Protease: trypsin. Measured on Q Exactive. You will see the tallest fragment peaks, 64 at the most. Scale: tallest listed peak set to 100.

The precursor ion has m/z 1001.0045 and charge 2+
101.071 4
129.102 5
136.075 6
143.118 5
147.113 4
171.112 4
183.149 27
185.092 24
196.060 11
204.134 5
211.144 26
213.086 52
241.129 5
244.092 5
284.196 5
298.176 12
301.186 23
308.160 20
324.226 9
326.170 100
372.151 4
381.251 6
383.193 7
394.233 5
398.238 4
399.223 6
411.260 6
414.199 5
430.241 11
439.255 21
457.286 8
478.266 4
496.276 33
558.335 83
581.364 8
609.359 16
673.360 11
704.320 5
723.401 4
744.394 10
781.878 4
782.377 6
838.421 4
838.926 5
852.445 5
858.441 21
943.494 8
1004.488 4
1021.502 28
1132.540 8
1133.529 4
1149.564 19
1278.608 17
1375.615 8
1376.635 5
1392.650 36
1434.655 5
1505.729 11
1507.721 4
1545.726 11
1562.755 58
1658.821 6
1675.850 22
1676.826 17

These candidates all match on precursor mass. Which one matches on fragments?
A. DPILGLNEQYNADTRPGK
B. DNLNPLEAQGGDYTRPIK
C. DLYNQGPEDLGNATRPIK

A, i.e. DPILGLNEQYNADTRPGK. Matching b and y ions: 25 for A, 3 for B and 2 for C.

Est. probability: 99%
Fragment ions:
mz,ion
326.170,b3
558.335,y5
1562.755,y14
213.086,b2
1392.650,y12
496.276,b5
1021.502,y9
183.149,PI-CO internal
211.144,PI internal
185.092,a2
301.186,y3
1675.850,y15
439.255,b4
858.441,y8
308.160,b3-H2O
1149.564,y10
1278.608,y11
609.359,b6
298.176,a3
673.360,y6
1545.726,y14-NH3
1505.729,y13
744.394,y7
324.226,PIL internal
581.364,a6
1375.615,y12-NH3
1132.540,y10-NH3
943.494,y17++
457.286,y4
1658.821,y15-NH3
136.075,imm(Y)
782.377,y14++ iso1
381.251,PILG internal
411.260,a4
204.134,y2
284.196,ILG internal
838.926,y15++ iso1
244.092,NE internal
129.102,y1-H2O
143.118,LG-CO internal
852.445,b8
414.199,GLNE internal
478.266,b5-H2O
171.112,LG internal
838.421,y15++
398.238,LGLN internal
723.401,b7
1004.488,y9-NH3
147.113,y1
101.071,imm(Q)
781.878,y14++
372.151,NEQ internal